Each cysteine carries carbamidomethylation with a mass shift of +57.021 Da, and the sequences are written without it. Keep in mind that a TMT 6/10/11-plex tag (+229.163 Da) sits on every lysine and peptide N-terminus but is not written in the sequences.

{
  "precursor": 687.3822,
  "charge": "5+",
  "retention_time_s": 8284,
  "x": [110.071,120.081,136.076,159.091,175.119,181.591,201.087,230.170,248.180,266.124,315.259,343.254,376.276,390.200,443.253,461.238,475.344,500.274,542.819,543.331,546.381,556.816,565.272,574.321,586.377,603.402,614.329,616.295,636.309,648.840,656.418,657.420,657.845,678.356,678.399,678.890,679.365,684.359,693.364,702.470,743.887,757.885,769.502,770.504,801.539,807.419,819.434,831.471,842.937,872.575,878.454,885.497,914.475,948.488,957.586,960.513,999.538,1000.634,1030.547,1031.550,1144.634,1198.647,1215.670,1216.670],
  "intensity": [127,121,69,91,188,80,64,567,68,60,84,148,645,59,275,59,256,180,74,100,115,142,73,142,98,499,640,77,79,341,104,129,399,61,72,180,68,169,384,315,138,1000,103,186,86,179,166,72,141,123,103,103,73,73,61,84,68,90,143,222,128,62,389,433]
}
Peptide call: RLEAADGGLDSAEVAAQLGLEHQAVVGAVK
Match confidence: secure, 98%
Modifications: only the fixed ones; Chemical formula: C143[13C]8H252N40[15N]2O48; Calculated mass: 3431.8778 Da; Error: -0.9 ppm; Bond coverage: 18 of 29; Measured neutral mass: 3431.875 Da; Order not fixed by the main ion series: R1-D6, Q17-H22
Assigned peaks:
  376.28 y1
  475.34 y2
  546.38 y3
  603.40 y4
  702.47 y5
  801.54 y6
  872.58 y7
  1000.63 y8
  885.50 b6
  443.25 b6^2
  999.54 b8
  500.27 b8^2
  556.82 b9^2
  614.33 b10^2
  657.85 b11^2
  693.36 b12^2
  757.89 b13^2
  807.42 b14^2
  842.94 b15^2
  878.45 b16^2
  586.38 y4-NH3
  648.84 b11-H2O^2
  684.36 b12-H2O^2
  201.09 int EA
  266.12 int HQ
  110.07 imm. H
  230.17 intact tag

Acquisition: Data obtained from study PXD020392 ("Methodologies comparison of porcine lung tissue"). Derived from Sus scrofa domesticus. Recorded for this sample: material: lung tissue; tmt mix: control and hydrogen sulfide inhalation lung samples; fraction: fraction 4. The digestion used trypsin. The fragmentation method was HCD, and the measurements were made on Orbitrap Fusion Lumos.